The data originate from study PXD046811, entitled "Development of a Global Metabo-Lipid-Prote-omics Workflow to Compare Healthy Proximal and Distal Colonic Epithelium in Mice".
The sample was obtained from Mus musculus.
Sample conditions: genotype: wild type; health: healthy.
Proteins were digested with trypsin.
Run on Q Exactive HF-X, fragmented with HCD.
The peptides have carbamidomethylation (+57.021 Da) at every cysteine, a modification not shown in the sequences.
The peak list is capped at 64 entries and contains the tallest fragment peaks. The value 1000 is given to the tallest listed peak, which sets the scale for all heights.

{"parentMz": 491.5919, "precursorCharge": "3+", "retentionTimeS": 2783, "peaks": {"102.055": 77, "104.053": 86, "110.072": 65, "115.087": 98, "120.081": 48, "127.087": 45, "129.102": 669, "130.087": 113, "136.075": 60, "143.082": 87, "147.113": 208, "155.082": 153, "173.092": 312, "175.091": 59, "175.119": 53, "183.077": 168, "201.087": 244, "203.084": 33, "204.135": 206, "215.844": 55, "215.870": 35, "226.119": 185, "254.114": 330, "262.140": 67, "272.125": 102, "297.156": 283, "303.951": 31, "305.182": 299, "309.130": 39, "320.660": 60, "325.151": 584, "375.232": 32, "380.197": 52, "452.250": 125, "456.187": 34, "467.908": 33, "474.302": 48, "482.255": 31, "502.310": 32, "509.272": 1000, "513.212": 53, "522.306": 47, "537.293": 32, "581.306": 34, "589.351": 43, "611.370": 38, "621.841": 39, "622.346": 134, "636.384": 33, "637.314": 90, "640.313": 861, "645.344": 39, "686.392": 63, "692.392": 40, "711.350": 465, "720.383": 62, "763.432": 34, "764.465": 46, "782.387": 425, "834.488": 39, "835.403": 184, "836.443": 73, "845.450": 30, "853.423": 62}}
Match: AKGNEQSFHVSLR [0.90]
Modifications: none
Calculated monoisotopic mass: 1471.7532 Da
Precursor mass error: +0.5 ppm
Explained intensity: 6%
Bonds covered: 7 of 12
Fragment assignments: 175.119 y1, 375.232 y3, 474.302 y4, 611.370 y5, 845.450 y7, 637.314 y11²⁺, 467.908 y12³⁺, 120.081 b3-H2O²⁺, 102.055 Imm-E, 110.072 Imm-H
Likely interfering peptide: EAAAMGFTGK [z=2] - 147.113 y1, 201.087 b2, 204.135 y2, 272.125 b3, 305.182 y3, 452.250 y4, 509.272 y5, 640.313 y6, 711.350 y7, 782.387 y8, 853.423 y9